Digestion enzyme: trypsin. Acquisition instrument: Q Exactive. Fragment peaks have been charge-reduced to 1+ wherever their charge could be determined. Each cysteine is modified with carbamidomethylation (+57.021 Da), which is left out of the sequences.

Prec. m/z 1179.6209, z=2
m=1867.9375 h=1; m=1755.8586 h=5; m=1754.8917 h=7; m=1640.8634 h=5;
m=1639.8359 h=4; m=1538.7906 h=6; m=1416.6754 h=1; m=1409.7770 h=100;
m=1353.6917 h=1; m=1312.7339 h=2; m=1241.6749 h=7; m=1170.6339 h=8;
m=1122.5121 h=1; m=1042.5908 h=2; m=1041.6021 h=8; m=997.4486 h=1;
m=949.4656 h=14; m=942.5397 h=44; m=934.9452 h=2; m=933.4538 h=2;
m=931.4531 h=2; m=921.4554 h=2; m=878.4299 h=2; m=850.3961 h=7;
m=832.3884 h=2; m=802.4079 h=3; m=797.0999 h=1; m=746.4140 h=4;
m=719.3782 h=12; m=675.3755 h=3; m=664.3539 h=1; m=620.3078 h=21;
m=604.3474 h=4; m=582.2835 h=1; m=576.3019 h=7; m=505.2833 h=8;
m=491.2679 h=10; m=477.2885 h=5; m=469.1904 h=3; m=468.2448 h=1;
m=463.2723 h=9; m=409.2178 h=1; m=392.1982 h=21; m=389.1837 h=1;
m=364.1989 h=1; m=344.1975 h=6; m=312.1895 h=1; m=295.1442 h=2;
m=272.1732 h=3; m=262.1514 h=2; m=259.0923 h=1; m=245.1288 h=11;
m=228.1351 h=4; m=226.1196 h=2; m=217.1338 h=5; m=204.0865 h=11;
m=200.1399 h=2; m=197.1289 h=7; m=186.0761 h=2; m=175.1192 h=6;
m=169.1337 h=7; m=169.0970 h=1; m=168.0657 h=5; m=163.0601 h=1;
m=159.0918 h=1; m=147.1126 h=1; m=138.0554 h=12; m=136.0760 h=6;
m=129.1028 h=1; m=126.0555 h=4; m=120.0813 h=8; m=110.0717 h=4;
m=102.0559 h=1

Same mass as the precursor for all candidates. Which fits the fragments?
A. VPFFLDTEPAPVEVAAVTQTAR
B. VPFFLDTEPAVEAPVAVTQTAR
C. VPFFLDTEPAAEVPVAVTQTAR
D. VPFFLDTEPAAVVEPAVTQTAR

Option C.

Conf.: near certain
Fragment ions:
102.0559 imm E
120.0813 imm F
169.0970 internal-PA
169.1337 a2
175.1192 y1
197.1289 b2
217.1338 internal-PF-CO
245.1288 internal-PF
295.1442 internal-FF
344.1975 b3
392.1982 internal-PFF
463.2723 a4
468.2448 internal-PAAEV
491.2679 b4
505.2833 internal-PFFL
576.3019 y5
604.3474 b5
620.3078 internal-PFFLD
675.3755 y6
719.3782 b6
746.4140 y7
802.4079 b7-H2O
931.4531 b8-H2O
942.5397 y9
949.4656 b8
1041.6021 y10
1170.6339 y11
1241.6749 y12
1312.7339 y13
1409.7770 y14
1538.7906 y15
1639.8359 y16
1754.8917 y17